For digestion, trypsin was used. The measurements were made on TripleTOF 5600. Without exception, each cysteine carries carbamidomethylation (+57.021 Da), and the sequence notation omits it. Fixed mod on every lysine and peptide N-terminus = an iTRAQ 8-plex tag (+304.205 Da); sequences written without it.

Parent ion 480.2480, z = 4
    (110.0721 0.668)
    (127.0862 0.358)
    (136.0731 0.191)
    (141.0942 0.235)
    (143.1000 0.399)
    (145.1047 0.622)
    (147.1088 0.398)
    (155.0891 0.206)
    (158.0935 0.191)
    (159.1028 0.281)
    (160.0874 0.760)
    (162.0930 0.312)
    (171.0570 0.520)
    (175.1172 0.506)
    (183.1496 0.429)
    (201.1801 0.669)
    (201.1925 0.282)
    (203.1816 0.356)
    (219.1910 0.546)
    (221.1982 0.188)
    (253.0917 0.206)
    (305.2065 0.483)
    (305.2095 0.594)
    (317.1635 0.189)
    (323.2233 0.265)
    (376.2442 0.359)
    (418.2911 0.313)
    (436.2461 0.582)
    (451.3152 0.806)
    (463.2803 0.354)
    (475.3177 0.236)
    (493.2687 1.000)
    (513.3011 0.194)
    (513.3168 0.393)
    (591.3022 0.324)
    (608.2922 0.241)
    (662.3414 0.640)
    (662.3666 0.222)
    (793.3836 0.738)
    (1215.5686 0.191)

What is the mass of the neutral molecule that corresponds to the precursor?
Result 1916.963 Da; calc: (m/z − 1.00728) × 4.

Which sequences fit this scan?
MGPLGLDHMASSIER 0.99

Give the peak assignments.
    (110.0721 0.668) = H immonium
    (127.0862 0.358) = unknown
    (136.0731 0.191) = unknown
    (141.0942 0.235) = unknown
    (143.1000 0.399) = unknown
    (145.1047 0.622) = unknown
    (147.1088 0.398) = unknown
    (155.0891 0.206) = unknown
    (158.0935 0.191) = y1-NH3
    (159.1028 0.281) = unknown
    (160.0874 0.760) = unknown
    (162.0930 0.312) = unknown
    (171.0570 0.520) = unknown
    (175.1172 0.506) = y1
    (183.1496 0.429) = unknown
    (201.1801 0.669) = unknown
    (201.1925 0.282) = unknown
    (203.1816 0.356) = unknown
    (219.1910 0.546) = unknown
    (221.1982 0.188) = unknown
    (253.0917 0.206) = unknown
    (305.2065 0.483) = unknown
    (305.2095 0.594) = cleaved tag
    (317.1635 0.189) = unknown
    (323.2233 0.265) = unknown
    (376.2442 0.359) = unknown
    (418.2911 0.313) = unknown
    (436.2461 0.582) = b1
    (451.3152 0.806) = unknown
    (463.2803 0.354) = unknown
    (475.3177 0.236) = unknown
    (493.2687 1.000) = b2
    (513.3011 0.194) = unknown
    (513.3168 0.393) = unknown
    (591.3022 0.324) = y5
    (608.2922 0.241) = y11++
    (662.3414 0.640) = y6
    (662.3666 0.222) = unknown
    (793.3836 0.738) = y7
    (1215.5686 0.191) = y11